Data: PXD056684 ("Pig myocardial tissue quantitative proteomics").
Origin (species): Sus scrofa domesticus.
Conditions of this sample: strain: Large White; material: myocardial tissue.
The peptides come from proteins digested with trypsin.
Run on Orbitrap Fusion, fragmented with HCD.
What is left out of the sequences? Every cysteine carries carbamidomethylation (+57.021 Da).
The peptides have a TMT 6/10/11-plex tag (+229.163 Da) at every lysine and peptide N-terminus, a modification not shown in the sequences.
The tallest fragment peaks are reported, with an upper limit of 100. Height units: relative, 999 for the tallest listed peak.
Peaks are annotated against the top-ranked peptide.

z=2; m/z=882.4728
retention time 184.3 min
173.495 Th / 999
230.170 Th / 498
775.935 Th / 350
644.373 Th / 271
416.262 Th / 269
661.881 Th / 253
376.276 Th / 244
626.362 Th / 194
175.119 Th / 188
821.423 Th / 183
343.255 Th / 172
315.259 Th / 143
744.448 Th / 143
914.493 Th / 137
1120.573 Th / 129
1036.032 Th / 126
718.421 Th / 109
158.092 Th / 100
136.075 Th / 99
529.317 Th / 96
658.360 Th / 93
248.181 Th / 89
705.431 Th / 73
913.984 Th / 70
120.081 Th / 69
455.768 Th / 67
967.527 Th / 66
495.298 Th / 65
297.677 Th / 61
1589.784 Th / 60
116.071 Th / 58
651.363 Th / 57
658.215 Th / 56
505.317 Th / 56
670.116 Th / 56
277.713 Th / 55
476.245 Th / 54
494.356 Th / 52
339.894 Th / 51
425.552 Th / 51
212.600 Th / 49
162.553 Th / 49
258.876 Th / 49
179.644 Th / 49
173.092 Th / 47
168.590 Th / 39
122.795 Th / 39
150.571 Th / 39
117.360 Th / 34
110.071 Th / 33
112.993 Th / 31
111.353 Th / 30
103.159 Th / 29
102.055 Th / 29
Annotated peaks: 102.055 is immonium E | 136.075 is immonium Y | 158.092 is y1-NH3 | 175.119 is y1 | 230.170 is whole tag | 315.259 is a1 | 343.255 is b1 | 416.262 is y3 | 529.317 is b3 | 626.362 is y5-H2O | 644.373 is y5 | 658.360 is b4 | 821.423 is b5 | 1120.573 is b8
Proposed peptide: IGEEYIADLDQLR, probability 99%
Modified residues: only the fixed ones; Molecular formula: C75[13C]4H127N18[15N]O26; Theoretical neutral mass: 1762.9304 Da; Share of listed intensity explained: 38%; Bonds covered: 7 of 12; Residues the ladder does not order: G2-E3, I6-D8, L9-D10, Q11-L12